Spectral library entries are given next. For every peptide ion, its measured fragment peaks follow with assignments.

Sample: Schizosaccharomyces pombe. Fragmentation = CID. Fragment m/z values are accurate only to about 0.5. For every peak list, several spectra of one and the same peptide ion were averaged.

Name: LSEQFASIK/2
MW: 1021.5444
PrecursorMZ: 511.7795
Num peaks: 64
173.00 7
201.20 10 b2
240.10 5
260.20 5 y2
312.30 5 b3-H2O
319.20 5
347.20 34 y3
387.20 6
393.30 7
402.80 7
410.70 12
411.70 9
418.20 21 y4
426.50 9
436.20 6
437.40 5
455.40 6 y8^2+
458.40 11 b4
462.20 6
464.90 7
468.30 5
469.50 18
476.20 11
479.10 5
480.10 20
485.00 6
493.50 17
494.40 14
499.40 6
502.60 100 parent-H2O^2+
503.40 23
565.40 37 y5
566.30 7 y5 isotope
572.40 9
587.60 8
588.30 5 b5-NH3
605.50 5 b5
614.00 7
615.00 7
630.20 6
651.70 5
658.40 10 b6-H2O
659.30 7
660.30 8
661.00 7
676.50 15 b6
679.80 19
680.50 39
693.40 28 y6
694.40 9 y6 isotope
739.60 11
746.40 11 b7-NH3
773.40 10
804.60 5 y7-H2O
805.50 10 y7-NH3
822.40 72 y7
823.50 21 y7 isotope
858.60 7 b8-H2O
876.40 7 b8
892.50 5 y8-NH3
909.50 35 y8
910.50 7 y8 isotope
919.50 15
920.50 8
Conf.: very strong, 99%

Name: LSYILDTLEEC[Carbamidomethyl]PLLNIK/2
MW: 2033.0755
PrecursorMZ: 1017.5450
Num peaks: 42
374.30 30 y3
587.00 4
629.60 10
675.20 21
697.40 47 y6
705.20 12 b6
806.20 32 b7
807.50 11
857.40 100 y7
888.60 9
894.70 9
900.50 15
919.70 21 b8
948.80 30
951.80 16
953.30 15
964.20 28
982.30 23
986.40 100 y8
995.70 23
999.90 12
1001.60 15
1030.10 6
1046.70 14
1048.40 11 b9
1115.60 89 y9
1117.30 17
1159.20 17
1177.60 34 b10
1187.60 25
1208.60 24
1228.80 42 y10
1320.00 25
1329.70 25 y11
1337.60 44 b11
1444.90 29 y12
1557.60 17 y13
1643.20 41
1660.40 75
1661.80 28
1775.00 46 b15
1887.90 20 b16
Conf.: very strong, 99%

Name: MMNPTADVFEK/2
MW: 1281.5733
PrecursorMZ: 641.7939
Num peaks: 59
187.20 4
207.30 3
215.10 3
235.10 15 a2
246.10 2
263.00 23 b2
292.20 2
295.20 2
344.30 2
349.30 4
361.20 2
369.40 2
377.00 21 b3
378.30 2
379.10 1
423.30 6 y3
430.10 2
448.40 2
454.20 4
455.60 2
457.20 3 b4-NH3
487.30 2
492.50 2
494.40 6
495.20 4
502.00 16 y9-H2O^2+
508.20 4
510.90 60 y9^2+
511.60 8
548.20 10
551.50 2
559.80 1
585.40 3
612.20 5
613.20 3
633.30 9
708.20 9 y6
760.60 4
809.70 6
832.90 4
835.00 1
843.60 2
857.30 1
860.40 7 b8
888.40 6 y8-H2O
906.30 100 y8
907.40 32 y8 isotope
991.30 2
1002.60 3
1008.30 2
1020.40 72 y9
1021.70 25
1102.00 1
1136.40 8 b10
1137.50 2 b10 isotope
1151.40 3 y10
1152.90 3
1162.30 13
1163.70 7
Conf.: very strong, 99%

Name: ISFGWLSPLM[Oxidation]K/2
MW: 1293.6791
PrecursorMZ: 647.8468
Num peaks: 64
404.10 7
443.10 7
446.10 7
460.20 11
478.30 11
504.30 73 y4
505.30 15 y4 isotope
518.20 8
527.20 10
538.40 12
547.90 32 y9^2+
552.40 10
556.10 10
559.90 7
563.10 11
573.20 31 b5-H2O
574.40 12
582.60 7
591.30 100 y5 or b5
592.30 24
595.00 27
595.80 10
600.20 7
603.40 9
604.00 15
605.70 8
610.50 11
612.20 20
613.40 8
616.00 19
627.80 19
629.90 34
631.40 7
634.80 14
639.00 40 parent-H2O^2+
640.10 9
660.30 9
661.30 8
686.20 16
687.10 12
704.40 87 y6
705.40 20 y6 isotope
727.50 7
744.20 8
745.30 10
747.30 8
755.20 15
756.40 7
773.30 17
774.50 9
791.40 15 b7
792.30 8 b7 isotope
800.00 10
806.80 8
818.40 25
864.00 14
890.30 21
891.50 17
947.60 19 y8
948.40 12 y8 isotope
1094.30 10
1095.60 7
1148.70 9 b10
1149.60 8 b10 isotope
Conf.: very strong, 99%